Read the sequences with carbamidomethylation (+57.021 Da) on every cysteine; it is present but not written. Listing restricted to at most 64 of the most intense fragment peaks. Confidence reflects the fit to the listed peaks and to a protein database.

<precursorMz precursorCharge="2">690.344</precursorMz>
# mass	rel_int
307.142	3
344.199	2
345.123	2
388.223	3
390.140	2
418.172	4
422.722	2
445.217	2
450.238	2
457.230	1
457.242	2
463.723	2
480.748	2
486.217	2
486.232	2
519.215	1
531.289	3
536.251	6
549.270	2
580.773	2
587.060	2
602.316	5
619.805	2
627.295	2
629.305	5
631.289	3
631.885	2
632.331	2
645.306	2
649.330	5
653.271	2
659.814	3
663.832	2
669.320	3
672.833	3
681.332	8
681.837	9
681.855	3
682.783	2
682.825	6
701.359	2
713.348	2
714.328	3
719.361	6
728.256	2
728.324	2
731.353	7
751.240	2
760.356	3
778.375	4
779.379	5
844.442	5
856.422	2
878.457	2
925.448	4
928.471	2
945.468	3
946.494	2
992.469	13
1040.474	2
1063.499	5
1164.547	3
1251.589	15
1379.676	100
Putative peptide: KSTADVELTQCK (prob. 0.99)
Elemental formula: C56H98N16O22S; Calculated monoisotopic mass: 1378.6762 Da; Matched intensity: 69%; Cleavages seen: 8 of 11; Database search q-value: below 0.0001; Neutral mass: 1378.673 Da
Assigned peaks: y2 = 307.142, y4 = 536.251, y5 = 649.330, y6 = 778.375, y8 = 992.469, y9 = 1063.499, y10 = 1164.547, y11 = 1251.589, b4 = 388.223, b6 = 602.316, b7 = 731.353, b8 = 844.442, b8++ = 422.722, y3-NH3 = 418.172, y4-NH3 = 519.215, y6-H2O = 760.356, b5-NH3 = 486.217, b7-H2O = 713.348, b7-NH3 = 714.328, b9-NH3 = 928.471, p-H2O++ = 681.332, p-NH3++ = 681.837, p = 1379.676, internal TQC = 390.140, internal DVEL = 457.230

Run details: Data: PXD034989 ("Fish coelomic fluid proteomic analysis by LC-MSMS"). Proteins were cut into peptides with trypsin. MS instrument: timsTOF Pro.